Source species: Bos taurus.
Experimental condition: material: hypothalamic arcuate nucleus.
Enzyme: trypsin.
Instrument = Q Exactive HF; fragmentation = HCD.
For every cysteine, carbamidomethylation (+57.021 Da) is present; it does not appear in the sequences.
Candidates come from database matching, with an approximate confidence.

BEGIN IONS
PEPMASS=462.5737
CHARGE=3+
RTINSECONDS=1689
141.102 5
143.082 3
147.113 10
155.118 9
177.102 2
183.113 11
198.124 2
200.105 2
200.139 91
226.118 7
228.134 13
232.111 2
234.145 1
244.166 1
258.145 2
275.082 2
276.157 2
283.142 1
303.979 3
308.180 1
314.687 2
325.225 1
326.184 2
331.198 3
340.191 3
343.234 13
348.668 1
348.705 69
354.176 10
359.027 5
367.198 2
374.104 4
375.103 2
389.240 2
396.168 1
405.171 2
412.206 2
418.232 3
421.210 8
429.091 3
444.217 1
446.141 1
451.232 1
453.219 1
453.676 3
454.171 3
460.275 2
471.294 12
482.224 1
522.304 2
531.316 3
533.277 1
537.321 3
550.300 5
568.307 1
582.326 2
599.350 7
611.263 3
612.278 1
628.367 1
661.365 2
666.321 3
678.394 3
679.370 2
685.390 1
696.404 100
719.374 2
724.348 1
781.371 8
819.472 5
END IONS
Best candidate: PYHTTTGPLSPSK
Estimated confidence: probable
Mods: none | Molecular formula: C62H96N16O20 | Precursor error: +0.4 ppm | Bond coverage: 7 of 12 | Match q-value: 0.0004 | From protein: Gap junction alpha-1 protein (GJA1, P18246) | Peptide ends: one end was not made by the enzyme
Annotated peaks: [(147.113, "y(1)"), (234.145, "y(2)"), (331.198, "y(3)"), (418.232, "y(4)"), (531.316, "y(5)"), (628.367, "y(6)"), (314.687, "y(6)++"), (685.390, "y(7)")]